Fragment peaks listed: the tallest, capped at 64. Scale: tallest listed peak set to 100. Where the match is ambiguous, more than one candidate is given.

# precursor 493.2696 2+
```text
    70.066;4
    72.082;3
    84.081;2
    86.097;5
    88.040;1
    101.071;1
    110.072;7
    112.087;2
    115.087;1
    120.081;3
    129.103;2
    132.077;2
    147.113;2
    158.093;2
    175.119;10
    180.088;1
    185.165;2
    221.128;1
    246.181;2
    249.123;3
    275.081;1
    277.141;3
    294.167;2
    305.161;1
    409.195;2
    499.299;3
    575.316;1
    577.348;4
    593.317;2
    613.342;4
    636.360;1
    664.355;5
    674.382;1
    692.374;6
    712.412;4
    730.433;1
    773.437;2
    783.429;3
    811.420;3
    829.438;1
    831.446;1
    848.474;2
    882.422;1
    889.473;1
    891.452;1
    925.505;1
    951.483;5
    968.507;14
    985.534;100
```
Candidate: HRDIAAFR
ID confidence: high, 99%
Other possibilities: n/a
Mods: none; Molecular formula: C43H68N16O11; Calculated mass: 984.5253 Da; Precursor mass error: -0.7 ppm; Share of listed intensity explained: 70%; Bond coverage: 6 of 7; Neutral mass: 984.525 Da; Residues the ladder does not order: I4-A5
Peak annotations:
```text
    70.066;4 (?)
    72.082;3 (?)
    84.081;2 (?)
    86.097;5 (imm L/I)
    88.040;1 (imm D)
    101.071;1 (?)
    110.072;7 (imm H)
    112.087;2 (imm R-NH3)
    115.087;1 (?)
    120.081;3 (imm F)
    129.103;2 (?)
    132.077;2 (?)
    147.113;2 (?)
    158.093;2 (y1-NH3)
    175.119;10 (y1)
    180.088;1 (?)
    185.165;2 (?)
    221.128;1 (?)
    246.181;2 (?)
    249.123;3 (?)
    275.081;1 (?)
    277.141;3 (b2-NH3)
    294.167;2 (b2)
    305.161;1 (y2-NH3)
    409.195;2 (b3)
    499.299;3 (?)
    575.316;1 (?)
    577.348;4 (y5)
    593.317;2 (b5)
    613.342;4 (?)
    636.360;1 (a6)
    664.355;5 (b6)
    674.382;1 (?)
    692.374;6 (y6)
    712.412;4 (?)
    730.433;1 (?)
    773.437;2 (?)
    783.429;3 (a7)
    811.420;3 (b7)
    829.438;1 (?)
    831.446;1 (y7-NH3)
    848.474;2 (y7)
    882.422;1 (?)
    889.473;1 (?)
    891.452;1 (?)
    925.505;1 (?)
    951.483;5 (?)
    968.507;14 (?)
    985.534;100 (precursor)
```

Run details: Taxon: Enterobacter cloacae. Sample conditions: strain: ATCC 23355; material: cell lysate; extract: streptavidin enrichment of click-labelled proteins. Enzyme used for proteolysis: trypsin. Instrument used: Q Exactive Plus. Processing: isotope clusters collapsed and converted to charge 1; other peaks left as measured.